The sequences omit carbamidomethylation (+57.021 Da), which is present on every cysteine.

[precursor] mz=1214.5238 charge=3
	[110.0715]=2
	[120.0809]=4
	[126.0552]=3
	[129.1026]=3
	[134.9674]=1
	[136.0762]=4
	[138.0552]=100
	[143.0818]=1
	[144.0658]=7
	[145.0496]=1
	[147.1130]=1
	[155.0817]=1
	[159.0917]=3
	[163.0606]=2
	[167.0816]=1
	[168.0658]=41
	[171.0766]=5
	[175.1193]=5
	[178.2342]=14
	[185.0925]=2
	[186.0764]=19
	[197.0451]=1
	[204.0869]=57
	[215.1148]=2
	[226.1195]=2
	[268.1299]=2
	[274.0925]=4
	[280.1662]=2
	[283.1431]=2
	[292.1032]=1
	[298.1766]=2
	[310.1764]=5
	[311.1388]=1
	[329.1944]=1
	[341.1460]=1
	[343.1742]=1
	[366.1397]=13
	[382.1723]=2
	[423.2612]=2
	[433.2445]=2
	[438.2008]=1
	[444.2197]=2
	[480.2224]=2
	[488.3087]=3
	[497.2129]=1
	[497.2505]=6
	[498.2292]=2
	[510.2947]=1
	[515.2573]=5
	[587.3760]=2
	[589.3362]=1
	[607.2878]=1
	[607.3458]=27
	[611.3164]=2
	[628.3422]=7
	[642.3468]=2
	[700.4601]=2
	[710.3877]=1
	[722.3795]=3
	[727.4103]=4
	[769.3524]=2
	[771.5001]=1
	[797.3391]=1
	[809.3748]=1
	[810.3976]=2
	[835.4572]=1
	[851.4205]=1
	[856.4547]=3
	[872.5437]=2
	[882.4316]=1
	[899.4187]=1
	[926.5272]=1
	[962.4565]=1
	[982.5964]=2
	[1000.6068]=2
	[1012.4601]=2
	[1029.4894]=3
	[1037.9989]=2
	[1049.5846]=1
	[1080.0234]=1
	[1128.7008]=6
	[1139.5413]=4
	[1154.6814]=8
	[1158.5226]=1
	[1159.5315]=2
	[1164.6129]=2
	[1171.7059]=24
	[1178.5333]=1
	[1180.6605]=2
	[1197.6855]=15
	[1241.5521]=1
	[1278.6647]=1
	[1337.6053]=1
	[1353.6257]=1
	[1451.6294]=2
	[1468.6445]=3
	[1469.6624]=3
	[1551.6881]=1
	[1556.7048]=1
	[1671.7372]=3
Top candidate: YFWYHNDTLLDPSLYK with an N-glycan of about 1566 Da, composition not settled, taking the precursor as the M+1 isotope peak
Assignment confidence: 0.90
Identified fragments:
mz,ion
138.0552,HexNAc fragment
204.0869,HexNAc
168.0658,HexNAc-2H2O
607.3458,y5
186.0764,HexNAc-H2O
366.1397,HexHexNAc
144.0658,HexNAc fragment
310.1764,y2
120.0809,imm. F
136.0762,imm. Y
1139.5413,Y1++
1468.6445,b11
129.1026,y1-H2O
159.0917,imm. W
722.3795,y6
423.2612,y3
1451.6294,b11-NH3
110.0715,imm. H
185.0925,internal PS
283.1431,a2
1037.9989,Y0++
298.1766,internal PSL
280.1662,internal PSL-H2O
1164.6129,y10
311.1388,b2
1049.5846,y9
589.3362,y5-H2O
1353.6257,b10
167.0816,internal PS-H2O
797.3391,b5
835.4572,y7
497.2129,b3
1278.6647,y11
147.1130,y1
510.2947,y4

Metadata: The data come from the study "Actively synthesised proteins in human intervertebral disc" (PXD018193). The sample was obtained from Homo sapiens. Sample conditions: material: nucleus pulposus; treatment: ex vivo explant culture with heavy arginine and lysine in hypoxia (1% oxygen); time: 7 days; medium: arginine- and lysine-free alpha-MEM with 10% dialysed FBS, Arg6 and Lys4. For digestion, trypsin was used. Fragmentation by HCD; spectra measured on Orbitrap Fusion Lumos.